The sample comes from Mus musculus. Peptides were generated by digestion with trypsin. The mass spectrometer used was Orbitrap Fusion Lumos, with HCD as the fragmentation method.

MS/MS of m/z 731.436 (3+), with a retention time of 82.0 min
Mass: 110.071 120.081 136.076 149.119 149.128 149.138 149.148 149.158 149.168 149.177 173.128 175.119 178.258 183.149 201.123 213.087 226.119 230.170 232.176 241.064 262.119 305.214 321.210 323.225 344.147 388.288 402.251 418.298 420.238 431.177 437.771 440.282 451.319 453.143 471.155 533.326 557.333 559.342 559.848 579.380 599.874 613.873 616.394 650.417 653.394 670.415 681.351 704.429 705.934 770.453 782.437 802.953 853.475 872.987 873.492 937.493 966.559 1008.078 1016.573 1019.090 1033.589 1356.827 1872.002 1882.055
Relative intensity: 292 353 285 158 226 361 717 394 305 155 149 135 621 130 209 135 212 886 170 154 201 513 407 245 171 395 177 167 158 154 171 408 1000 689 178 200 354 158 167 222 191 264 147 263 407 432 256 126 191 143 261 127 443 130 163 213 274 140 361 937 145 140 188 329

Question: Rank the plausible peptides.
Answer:
#1 [TMTpro]-NFDK[TMTpro]ILAEW[Oxidation]K[TMTpro] (90%)

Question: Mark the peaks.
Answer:
| m/z | ion |
|---|---|
| 451.32 | y_1 |
| 305.21 | cleaved tag |
| 853.48 | y_4 |
| 670.42 | b_6++ |
| 653.39 | y_2 |
| 557.33 | b_4++ |
| 120.08 | F immonium |
| 966.56 | y_5 |
| 613.87 | b_5++ |
| 782.44 | y_3 |
| 681.35 | b_3 |
| 705.93 | b_7++ |
| 770.45 | b_8++ |

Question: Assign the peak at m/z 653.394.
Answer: You are looking at y_2 at m/z 653.394, which corresponds to the last 2 residues (WK), charge 1+.

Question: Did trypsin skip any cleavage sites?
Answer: Cleavage was missed after K4, for a total of 1.